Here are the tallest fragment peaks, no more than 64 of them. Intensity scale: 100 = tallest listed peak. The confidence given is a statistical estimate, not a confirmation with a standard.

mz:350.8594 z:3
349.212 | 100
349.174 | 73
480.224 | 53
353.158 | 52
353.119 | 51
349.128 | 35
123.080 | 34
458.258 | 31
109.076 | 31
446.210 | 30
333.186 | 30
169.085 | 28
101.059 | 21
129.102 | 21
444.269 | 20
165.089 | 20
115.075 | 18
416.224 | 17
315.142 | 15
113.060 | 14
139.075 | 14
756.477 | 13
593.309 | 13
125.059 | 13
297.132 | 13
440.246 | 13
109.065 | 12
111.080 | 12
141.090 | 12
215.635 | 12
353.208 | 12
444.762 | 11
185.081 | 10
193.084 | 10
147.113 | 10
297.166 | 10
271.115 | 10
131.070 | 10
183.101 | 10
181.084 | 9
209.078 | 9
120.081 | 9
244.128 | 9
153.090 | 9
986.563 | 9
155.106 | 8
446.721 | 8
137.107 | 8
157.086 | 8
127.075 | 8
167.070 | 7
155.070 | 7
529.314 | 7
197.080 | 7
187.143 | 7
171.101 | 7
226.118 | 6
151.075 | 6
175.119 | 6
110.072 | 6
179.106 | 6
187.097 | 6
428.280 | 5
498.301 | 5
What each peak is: y1-H2O 129.102, y1 147.113, b2-H2O 226.118, b2 244.128, y2 333.186, y3-CH4SO 416.224, b4-H2O 440.246, b4 458.258, y3 480.224, y4-CH4SO 529.314, y4 593.309
ID: DKTIIM[+15.9949]WK
Estimated confidence: confident
Next best: none in contention
Modified residues: oxidation on M6
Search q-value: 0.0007
From protein: Small ribosomal subunit protein RACK1 (RACK1, P63244)
Taxon: Homo sapiens
Order not shown by the fragments: D1-K2, T3-I4

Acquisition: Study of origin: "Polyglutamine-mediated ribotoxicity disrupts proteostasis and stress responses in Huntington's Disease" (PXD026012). The study covers Homo sapiens and Mus musculus. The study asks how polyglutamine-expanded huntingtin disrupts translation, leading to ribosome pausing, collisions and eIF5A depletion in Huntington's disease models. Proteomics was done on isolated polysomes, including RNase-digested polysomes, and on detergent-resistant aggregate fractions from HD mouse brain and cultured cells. Conditions of this sample: method: HCD, Orbitrap MS/MS peak list (MaxQuant). Proteolysis was carried out with trypsin. Peaks come from MaxQuant's processed lists, in which most multiply charged fragments are given as 1+.